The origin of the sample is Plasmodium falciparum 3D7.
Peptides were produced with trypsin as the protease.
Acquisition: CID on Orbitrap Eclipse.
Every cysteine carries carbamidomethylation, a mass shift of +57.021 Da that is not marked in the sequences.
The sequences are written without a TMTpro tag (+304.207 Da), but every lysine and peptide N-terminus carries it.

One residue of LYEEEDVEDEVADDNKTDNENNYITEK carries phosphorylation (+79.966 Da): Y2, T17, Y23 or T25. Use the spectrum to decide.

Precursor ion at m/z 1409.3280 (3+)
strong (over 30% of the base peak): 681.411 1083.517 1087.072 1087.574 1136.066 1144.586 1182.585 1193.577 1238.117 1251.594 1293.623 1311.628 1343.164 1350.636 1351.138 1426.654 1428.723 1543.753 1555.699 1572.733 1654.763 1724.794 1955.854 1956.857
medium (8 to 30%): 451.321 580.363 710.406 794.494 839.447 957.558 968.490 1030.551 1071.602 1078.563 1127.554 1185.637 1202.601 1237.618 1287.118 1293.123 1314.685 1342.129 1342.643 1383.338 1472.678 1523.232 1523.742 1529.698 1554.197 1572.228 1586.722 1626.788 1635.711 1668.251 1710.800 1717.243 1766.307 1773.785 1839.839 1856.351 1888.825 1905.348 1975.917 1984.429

Putting the modification on T17 matches y7+ at 1185.637, y9+ at 1428.723 and y10+ at 1543.753; putting it on Y23 does not. y3+ at 681.411, y9+ at 1428.723 and y10+ at 1543.753 can be matched with the modification on T17, but not with it on T25. The evidence from b6+ at 1083.517, b9+ at 1426.654 and b14+ at 1955.854 fits T17 and not Y2. site: T17 | peptide: LYEEEDVEDEVADDNKT(+79.97)DNENNYITEK.

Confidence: 99%
Ions assigned:
451.321  y1+
580.363  y2+
681.411  y3+
794.494  y4+
957.558  y5+
1071.602  y6+
1185.637  y7+
1314.685  y8+
1428.723  y9+
1543.753  y10+
1136.066  y13++
1193.577  y14++
1572.228  y21++
710.406  b3+
839.447  b4+
968.490  b5+
1083.517  b6+
1182.585  b7+
1311.628  b8+
1426.654  b9+
1555.699  b10+
1654.763  b11+
1955.854  b14+
1251.594  b16++
1626.788  y11-H3PO4+
1087.072  y13-H3PO4++
1127.554  y13-NH3++
1144.586  y14-H3PO4++
1237.618  y16-H3PO4++
1523.232  y21-H3PO4++
1293.623  b8-H2O+
1293.123  b17-H3PO4++
1350.636  b18-H3PO4++
1087.574  y13-H3PO4++ iso1
1238.117  y16-H3PO4++ iso1
1351.138  b18-H3PO4++ iso1
1523.742  y21-H3PO4++ iso1
1572.733  y21++ iso1
1956.857  b14+ iso1